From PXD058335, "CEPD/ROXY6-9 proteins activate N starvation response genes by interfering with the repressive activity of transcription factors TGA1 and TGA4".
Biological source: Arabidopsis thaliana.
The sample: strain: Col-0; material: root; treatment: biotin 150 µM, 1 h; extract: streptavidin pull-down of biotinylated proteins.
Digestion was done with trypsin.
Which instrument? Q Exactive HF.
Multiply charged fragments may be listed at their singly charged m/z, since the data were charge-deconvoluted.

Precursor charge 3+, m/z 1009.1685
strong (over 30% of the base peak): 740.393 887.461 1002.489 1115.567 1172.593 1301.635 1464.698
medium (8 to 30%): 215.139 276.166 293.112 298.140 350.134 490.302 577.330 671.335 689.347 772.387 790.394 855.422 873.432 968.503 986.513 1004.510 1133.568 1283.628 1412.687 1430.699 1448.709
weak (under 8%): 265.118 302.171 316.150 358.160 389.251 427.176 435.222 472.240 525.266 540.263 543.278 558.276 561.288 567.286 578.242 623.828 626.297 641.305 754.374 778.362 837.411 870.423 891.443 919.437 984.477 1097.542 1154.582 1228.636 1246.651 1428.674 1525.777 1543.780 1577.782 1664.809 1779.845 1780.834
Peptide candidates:
  TLSSTAQTTIEIDSLYEGIDFYSTITR: 99%
Formula: C133H209N31O49; Error: +0.7 ppm; Explained intensity: 87%; Observed mass: 3024.484 Da; Order not fixed by the main ion series: T1-L2, S4-A6, I10-E11, T26-R27
Annotation:
ion	m/z
b2	215.139
YE-CO internal	265.118
y2	276.166
YE internal	293.112
IDS-H2O internal	298.140
b3	302.171
IDS internal	316.150
YEG internal	350.134
EID internal	358.160
y3	389.251
b5-H2O	472.240
y4	490.302
b6-H2O	543.278
b6	561.288
y5	577.330
b7-H2O	671.335
b7	689.347
y6	740.393
b8-H2O	772.387
b8	790.394
b9-H2O	873.432
y7	887.461
b9	891.443
y8-H2O	984.477
b10-H2O	986.513
y8	1002.489
y9	1115.567
b11	1133.568
y10-H2O	1154.582
y10	1172.593
b12-H2O	1228.636
b12	1246.651
y11-H2O	1283.628
y11	1301.635
b14-H2O	1430.699
b14	1448.709
y12	1464.698
b15-H2O	1543.780
y13	1577.782
y14	1664.809
y15	1779.845
y15 isotope	1780.834